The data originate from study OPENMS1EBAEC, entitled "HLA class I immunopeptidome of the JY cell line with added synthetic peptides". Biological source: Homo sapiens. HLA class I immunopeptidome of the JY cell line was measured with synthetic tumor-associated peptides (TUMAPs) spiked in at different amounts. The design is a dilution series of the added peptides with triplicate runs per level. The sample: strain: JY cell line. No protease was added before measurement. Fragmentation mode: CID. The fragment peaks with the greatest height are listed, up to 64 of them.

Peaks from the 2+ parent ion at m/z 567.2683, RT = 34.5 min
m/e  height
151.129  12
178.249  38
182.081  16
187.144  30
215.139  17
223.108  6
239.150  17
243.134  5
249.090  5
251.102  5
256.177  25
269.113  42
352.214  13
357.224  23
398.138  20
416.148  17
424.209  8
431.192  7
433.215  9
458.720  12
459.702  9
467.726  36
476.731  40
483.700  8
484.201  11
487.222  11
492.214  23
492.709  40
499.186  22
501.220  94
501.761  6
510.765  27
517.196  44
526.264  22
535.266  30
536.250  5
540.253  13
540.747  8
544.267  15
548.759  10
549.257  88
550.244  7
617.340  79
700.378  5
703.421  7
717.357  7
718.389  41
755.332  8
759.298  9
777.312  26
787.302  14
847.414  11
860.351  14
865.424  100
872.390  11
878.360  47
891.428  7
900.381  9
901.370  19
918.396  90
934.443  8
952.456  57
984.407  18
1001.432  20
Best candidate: VRTPYTM[+15.9949]SY
Estimated probability: 0.99
Runners-up: nothing close
Calculated mass: 1132.5223 Da
Matched intensity: 50%
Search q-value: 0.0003
Protein match: RNA-binding protein 4 (RBM4, Q9BWF3)
Protein's organism: Homo sapiens
Observed mass: 1132.522 Da
Interpreted peaks: y1+ (182.08); b2-NH3+ (239.15); TM[+15.9949] internal (249.09); y2-H2O+ (251.10); b2+ (256.18); y2+ (269.11); b3+ (357.22); y3-H2O+ (398.14); y3+ (416.15); b7-H2O++ (424.21); b7++ (433.22); b8-H2O++ (467.73); b8++ (476.73); y4-H2O+ (499.19); y4+ (517.20); precursor-CH4SO++ (535.27); b5+ (617.34); b6-H2O+ (700.38); b6+ (718.39); y6-H2O+ (759.30); y6+ (777.31); b7-H2O+ (847.41); y7-H2O+ (860.35); b7+ (865.42); y7+ (878.36); b8-H2O+ (934.44); b8+ (952.46)
Probably co-isolated: TLYEHNNEL (2+), giving b2+ (215.14); y6+ (755.33); b7+ (872.39); y7+ (918.40); b8+ (1001.43)